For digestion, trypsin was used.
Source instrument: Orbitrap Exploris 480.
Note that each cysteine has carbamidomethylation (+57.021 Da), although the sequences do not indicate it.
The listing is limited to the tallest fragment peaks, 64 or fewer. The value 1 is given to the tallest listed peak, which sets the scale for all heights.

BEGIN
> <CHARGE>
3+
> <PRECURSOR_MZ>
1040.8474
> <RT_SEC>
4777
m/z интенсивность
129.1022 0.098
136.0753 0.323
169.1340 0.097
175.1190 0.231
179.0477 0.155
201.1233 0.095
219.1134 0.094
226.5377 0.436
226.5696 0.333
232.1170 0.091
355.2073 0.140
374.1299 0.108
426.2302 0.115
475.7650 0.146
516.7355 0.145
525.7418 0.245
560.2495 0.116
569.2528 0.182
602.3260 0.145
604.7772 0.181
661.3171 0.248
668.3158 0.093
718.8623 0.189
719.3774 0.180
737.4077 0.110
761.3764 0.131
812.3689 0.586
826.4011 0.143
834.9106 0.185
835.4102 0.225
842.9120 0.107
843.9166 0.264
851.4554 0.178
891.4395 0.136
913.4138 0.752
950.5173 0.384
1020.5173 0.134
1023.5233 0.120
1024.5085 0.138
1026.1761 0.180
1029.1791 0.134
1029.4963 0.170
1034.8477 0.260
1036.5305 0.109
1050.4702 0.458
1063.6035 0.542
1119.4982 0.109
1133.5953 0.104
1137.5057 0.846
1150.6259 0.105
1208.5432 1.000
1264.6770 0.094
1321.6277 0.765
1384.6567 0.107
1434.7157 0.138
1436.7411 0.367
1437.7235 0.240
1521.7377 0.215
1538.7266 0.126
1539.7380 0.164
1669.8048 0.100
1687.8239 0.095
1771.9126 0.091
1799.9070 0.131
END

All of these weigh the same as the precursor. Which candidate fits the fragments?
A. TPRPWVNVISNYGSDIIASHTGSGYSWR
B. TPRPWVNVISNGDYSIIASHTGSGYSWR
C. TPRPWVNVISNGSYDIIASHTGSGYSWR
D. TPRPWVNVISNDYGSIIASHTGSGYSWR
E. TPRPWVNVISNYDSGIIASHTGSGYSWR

Option B.

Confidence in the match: firm, 99%
Labelled peaks: 136.0753: imm(Y); 175.1190: y1; 201.1233: IS internal; 355.2073: b3; 374.1299: SNGD internal; 426.2302: b7 2+; 475.7650: b8 2+; 516.7355: y9-H2O 2+; 525.7418: y9 2+; 560.2495: y10-H2O 2+; 569.2528: y10 2+; 604.7772: y11 2+; 661.3171: y12 2+; 668.3158: y5; 718.8623: b13 2+; 737.4077: b6; 761.3764: y14 2+; 812.3689: y7; 834.9106: b15-H2O 2+; 835.4102: b15-NH3 2+; 842.9120: y15 2+; 843.9166: b15 2+; 851.4554: b7; 891.4395: b16-H2O 2+; 913.4138: y8; 950.5173: b8; 1034.8477: prec-H2O 3+; 1050.4702: y9; 1063.6035: b9; 1119.4982: y10-H2O; 1133.5953: b10-NH3; 1137.5057: y10; 1150.6259: b10; 1208.5432: y11; 1264.6770: b11; 1321.6277: y12; 1434.7157: y13; 1436.7411: b13; 1521.7377: y14; 1669.8048: b15-NH3; 1771.9126: a16; 1799.9070: b16